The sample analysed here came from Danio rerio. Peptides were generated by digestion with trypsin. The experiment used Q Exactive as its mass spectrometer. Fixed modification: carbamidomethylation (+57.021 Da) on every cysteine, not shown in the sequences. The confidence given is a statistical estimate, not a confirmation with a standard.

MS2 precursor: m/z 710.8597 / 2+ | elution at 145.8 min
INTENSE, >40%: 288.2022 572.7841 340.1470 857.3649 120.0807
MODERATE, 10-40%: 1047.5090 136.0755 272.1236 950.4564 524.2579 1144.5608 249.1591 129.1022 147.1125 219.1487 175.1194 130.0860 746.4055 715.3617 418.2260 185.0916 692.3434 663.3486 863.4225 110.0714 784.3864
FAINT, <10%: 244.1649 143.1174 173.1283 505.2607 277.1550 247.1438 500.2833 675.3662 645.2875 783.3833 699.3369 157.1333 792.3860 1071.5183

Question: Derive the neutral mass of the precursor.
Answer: Using (m/z − 1.00728) × 2, the mass is 1419.705 Da.

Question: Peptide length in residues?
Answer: Residues: 12.

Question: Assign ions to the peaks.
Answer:
immonium Y	136.0755
y(1)	175.1194
internal-PS	185.0916
a(2)	249.1591
b(2)	277.1550
y(2)	288.2022
y(4)	500.2833
y(9)²⁺	524.2579
y(10)²⁺	572.7841
internal-PPSAEY	645.2875
y(5)	663.3486
y(6)	792.3860
y(7)	863.4225
y(8)	950.4564
y(9)	1047.5090
y(10)	1144.5608

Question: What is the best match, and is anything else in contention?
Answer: {"IYPPSAEYPDLR": "99%"}

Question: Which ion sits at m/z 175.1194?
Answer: m/z 175.1194: y(1), the last residue (R), charge 1+.

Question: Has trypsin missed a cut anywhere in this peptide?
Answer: The peptide contains none.

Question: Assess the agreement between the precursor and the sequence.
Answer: By calculation the m/z is 710.8590, which means an error of +1.0 ppm.